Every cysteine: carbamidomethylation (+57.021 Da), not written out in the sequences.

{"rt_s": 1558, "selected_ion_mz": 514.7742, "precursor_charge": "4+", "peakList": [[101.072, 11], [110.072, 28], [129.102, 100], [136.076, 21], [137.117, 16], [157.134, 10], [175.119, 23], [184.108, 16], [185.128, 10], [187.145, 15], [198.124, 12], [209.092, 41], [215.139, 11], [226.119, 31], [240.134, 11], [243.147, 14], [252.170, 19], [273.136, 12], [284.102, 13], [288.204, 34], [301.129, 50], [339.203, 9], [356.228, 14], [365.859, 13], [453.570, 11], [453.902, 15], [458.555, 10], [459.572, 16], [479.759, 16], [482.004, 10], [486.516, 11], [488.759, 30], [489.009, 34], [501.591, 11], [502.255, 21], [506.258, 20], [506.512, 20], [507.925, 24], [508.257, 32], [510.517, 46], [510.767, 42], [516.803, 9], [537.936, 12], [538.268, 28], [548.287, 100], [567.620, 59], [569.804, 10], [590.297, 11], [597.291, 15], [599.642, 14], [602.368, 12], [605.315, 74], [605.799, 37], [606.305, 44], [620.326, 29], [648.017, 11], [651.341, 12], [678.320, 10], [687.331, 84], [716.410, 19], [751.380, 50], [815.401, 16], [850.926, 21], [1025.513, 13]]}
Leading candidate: NKLAQKYDHQREQELR
Match probability: 0.99
Modifications: none
Formula: C87H142N30O28
Theoretical neutral mass: 2055.0610 Da
Share of listed intensity explained: 54%
Bonds covered: 11 of 15
Protein match: Calponin-1 (CNN1, P51911)
Protein positions: 20-35
Protein's organism: Homo sapiens
Order not shown by the fragments: Q10-E14
Peak assignments: 101.072 imm Q | 110.072 imm H | 136.076 imm Y | 157.134 int(LA-28) | 175.119 y1 | 185.128 int(LA) | 226.119 b2-17 | 243.147 b2 | 288.204 y2 | 339.203 b3-17 | 356.228 b3 | 365.859 y8(3+) | 458.555 y10(3+) | 479.759 y7(2+) | 510.517 prec-17(4+) | 510.767 prec-17(4+)+i | 548.287 y8(2+) | 567.620 y13(3+) | 590.297 b14(3+) | 597.291 y9-17(2+) | 605.315 y14(3+) | 605.799 y9(2+) | 606.305 y9(2+)+i | 648.017 y15(3+) | 678.320 y10-18(2+) | 687.331 y10(2+) | 751.380 y11(2+) | 815.401 y12(2+) | 850.926 y13(2+)

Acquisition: Origin (species): Homo sapiens. Sample details: material: prostate tissue, FFPE radical prostatectomy; extract: whole cell protein extract, FASP digest; method: super-SILAC spike-in, SAX fractionation, Q Exactive. Proteolysis was carried out with trypsin. Fragment ions were generated by HCD.